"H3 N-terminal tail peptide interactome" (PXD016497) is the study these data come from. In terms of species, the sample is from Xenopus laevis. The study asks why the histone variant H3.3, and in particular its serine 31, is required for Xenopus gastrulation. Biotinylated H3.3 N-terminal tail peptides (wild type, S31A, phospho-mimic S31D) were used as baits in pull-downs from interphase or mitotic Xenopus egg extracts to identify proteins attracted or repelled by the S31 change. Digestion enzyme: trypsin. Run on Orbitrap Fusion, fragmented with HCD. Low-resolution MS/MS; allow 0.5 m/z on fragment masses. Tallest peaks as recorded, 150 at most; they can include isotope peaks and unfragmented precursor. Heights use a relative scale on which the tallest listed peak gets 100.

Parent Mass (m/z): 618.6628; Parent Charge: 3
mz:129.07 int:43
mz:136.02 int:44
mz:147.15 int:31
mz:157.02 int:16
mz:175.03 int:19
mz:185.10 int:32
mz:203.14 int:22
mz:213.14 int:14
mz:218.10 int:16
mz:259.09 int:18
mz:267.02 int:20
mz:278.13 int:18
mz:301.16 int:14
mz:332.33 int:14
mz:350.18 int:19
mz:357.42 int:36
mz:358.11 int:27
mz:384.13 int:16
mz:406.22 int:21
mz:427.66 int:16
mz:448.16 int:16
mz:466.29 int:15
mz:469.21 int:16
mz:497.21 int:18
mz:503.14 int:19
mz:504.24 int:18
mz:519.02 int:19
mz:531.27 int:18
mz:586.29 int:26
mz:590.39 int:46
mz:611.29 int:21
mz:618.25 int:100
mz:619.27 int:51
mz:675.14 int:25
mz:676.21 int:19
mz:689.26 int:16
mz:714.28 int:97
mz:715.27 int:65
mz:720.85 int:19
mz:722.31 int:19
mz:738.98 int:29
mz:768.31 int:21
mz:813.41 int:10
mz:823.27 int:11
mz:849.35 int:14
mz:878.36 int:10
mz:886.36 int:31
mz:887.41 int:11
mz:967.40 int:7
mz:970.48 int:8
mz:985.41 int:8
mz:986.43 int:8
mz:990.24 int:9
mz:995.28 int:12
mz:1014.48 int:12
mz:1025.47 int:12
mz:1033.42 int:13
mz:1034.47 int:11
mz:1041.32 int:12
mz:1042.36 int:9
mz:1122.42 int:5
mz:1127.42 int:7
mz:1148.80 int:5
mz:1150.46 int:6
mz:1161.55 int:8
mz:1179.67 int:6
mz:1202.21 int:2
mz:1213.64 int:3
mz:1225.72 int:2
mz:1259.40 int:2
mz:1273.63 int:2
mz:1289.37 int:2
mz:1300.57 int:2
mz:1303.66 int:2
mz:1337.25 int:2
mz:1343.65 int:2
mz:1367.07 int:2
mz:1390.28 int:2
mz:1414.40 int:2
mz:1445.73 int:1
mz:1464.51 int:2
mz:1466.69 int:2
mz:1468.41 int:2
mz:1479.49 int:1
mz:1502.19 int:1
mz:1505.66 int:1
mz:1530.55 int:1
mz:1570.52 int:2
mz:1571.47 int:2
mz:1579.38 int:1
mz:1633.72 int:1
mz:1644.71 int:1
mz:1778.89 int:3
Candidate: VGINYQPPTAVPNGDLAK [99%]
Modified residues: none | Calculated mass: 1852.9683 Da | Error: -0.9 ppm | Intensity explained: 34% | Backbone bonds with an ion: 11 of 17 | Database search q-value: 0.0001 | From protein: Tubulin alpha chain (tuba5.L, A0A1L8HEI6) | Residues: 353-370 | Measured neutral mass: 1852.967 Da | Residues whose order the peaks leave open: I3-N4, Y5-Q6, P12-N13, G14-L16
Ion assignments:
a2 or y1-H2O: 129.07
Imm-Y: 136.02
y1: 147.15
b2: 157.02
y2: 218.10
y7++: 357.42
b4: 384.13
y5: 503.14
y12++: 590.39
b6: 675.14
y7: 714.28
y8: 813.41
y16++: 849.35
y17++: 878.36
y10-H2O: 967.40
b9: 970.48
y10: 985.41
b10: 1041.32
b10 13C: 1042.36
b11-H2O: 1122.42
y12-H2O: 1161.55
y12: 1179.67